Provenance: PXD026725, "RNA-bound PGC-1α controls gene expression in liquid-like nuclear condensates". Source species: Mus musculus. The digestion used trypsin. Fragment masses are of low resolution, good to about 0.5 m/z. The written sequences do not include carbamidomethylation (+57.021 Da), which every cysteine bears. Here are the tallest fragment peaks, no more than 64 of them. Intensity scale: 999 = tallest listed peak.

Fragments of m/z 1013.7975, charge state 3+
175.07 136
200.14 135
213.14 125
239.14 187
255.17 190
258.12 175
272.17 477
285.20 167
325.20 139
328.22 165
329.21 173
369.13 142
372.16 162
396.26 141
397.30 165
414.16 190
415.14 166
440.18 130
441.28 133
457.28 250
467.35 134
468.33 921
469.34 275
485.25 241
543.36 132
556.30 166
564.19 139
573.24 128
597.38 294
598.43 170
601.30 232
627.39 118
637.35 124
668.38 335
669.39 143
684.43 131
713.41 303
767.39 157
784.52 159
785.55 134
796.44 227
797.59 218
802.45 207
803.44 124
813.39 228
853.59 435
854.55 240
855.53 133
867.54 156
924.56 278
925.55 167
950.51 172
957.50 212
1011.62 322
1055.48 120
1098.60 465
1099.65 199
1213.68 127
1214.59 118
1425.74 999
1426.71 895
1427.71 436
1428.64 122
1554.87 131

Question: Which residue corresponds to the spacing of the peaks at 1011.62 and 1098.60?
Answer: Observed 86.98, residue mass 87.03, matched to serine (S).

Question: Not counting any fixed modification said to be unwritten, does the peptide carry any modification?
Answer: No, nothing to report.

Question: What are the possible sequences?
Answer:
#1 AENGLSTEPSSAAAAQEPDDSSAGQAEPVPR	firm, 99%

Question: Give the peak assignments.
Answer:
1425.74	y14
468.33	y4
1426.71	y14 iso1
272.17	y2
1098.60	y11
853.59	y8
668.38	y6
1011.62	y10
713.41	y14++
597.38	y5
924.56	y9
469.34	y4 iso1
457.28	a5
485.25	b5
854.55	y8 iso1
796.44	y7
802.45	b8
1099.65	y11 iso1
255.17	y2-NH3
925.55	y9 iso1
372.16	b4
669.39	y6 iso1
175.07	y1
467.35	b5-H2O
1554.87	y15
1213.68	y12
803.44	b8 iso1
1055.48	b11-H2O
1214.59	y12 iso1

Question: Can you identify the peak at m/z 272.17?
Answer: The peak at m/z 272.17 is the ion y2, which here means the last 2 residues (PR), charge 1+.

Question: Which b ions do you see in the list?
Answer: b4, b5 and b8.